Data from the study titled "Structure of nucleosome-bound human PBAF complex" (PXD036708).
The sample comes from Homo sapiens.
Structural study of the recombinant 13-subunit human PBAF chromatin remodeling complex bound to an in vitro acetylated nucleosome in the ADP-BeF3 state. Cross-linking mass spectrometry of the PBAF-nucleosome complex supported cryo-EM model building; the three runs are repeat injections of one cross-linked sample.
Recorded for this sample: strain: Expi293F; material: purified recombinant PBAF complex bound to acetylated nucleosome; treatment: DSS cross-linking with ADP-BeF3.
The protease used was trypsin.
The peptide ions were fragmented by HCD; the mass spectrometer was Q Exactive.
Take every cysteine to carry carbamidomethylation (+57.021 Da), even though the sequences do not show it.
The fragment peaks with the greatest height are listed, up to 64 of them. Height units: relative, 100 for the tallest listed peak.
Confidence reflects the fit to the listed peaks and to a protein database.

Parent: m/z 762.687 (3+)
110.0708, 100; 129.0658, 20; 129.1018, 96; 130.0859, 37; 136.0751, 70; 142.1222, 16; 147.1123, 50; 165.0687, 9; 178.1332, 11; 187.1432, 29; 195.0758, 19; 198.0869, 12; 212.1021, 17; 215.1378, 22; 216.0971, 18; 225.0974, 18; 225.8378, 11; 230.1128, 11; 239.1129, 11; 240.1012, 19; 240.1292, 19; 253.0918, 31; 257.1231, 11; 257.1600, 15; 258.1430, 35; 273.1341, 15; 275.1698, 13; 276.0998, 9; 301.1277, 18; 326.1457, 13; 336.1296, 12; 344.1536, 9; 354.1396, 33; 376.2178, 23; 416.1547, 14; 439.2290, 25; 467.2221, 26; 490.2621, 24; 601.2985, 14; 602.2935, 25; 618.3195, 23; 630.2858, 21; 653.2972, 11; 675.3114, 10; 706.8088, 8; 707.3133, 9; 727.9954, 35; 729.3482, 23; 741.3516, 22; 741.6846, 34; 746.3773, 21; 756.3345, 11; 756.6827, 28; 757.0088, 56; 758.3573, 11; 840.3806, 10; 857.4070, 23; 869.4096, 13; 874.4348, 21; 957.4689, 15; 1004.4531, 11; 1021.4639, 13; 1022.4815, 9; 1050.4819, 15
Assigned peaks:
y1	147.1123
y2	275.1698
y3	376.2178
y4	490.2621
y5	618.3195
y6	746.3773
y7	874.4348
y8	1021.4639
b2	215.1378
b4	467.2221
b5	630.2858
b8	1050.4819
b11 2+	706.8088
y1-H2O	129.1018
y1-NH3	130.0859
y2-H2O	257.1600
y2-NH3	258.1430
y5-NH3	601.2985
y6-NH3	729.3482
y7-NH3	857.4070
y8-CH4SO	957.4689
y8-NH3	1004.4531
b6-NH3	741.3516
b7-H2O	869.4096
a2	187.1432
a4	439.2290
a5	602.2935
p-H2O 3+	756.6827
p-NH3 3+	757.0088
internal-SQ-H2O	198.0869
internal-TQ-H2O	212.1021
internal-SQ	216.0971
internal-DH-CO	225.0974
internal-TQ	230.1128
internal-DH	253.0918
internal-QQ	257.1231
internal-HY-CO	273.1341
internal-QM(ox)	276.0998
internal-HY	301.1277
internal-QNT-H2O	326.1457
internal-TDH-H2O	336.1296
internal-QNT	344.1536
internal-TDH	354.1396
internal-DHY	416.1547
immonium H	110.0708
immonium Y	136.0751
b11 2+ M+1	707.3133
Shortlist: {"ITDHYKEYSQM(ox)QQQNTQK": 0.90}
Molecular formula: C96H148N28O35S
Calculated mass: 2285.0383 Da
Bond coverage: 12 of 17
From protein: PHD finger protein 10 (PHF10, Q8WUB8)
Neutral mass: 2285.039 Da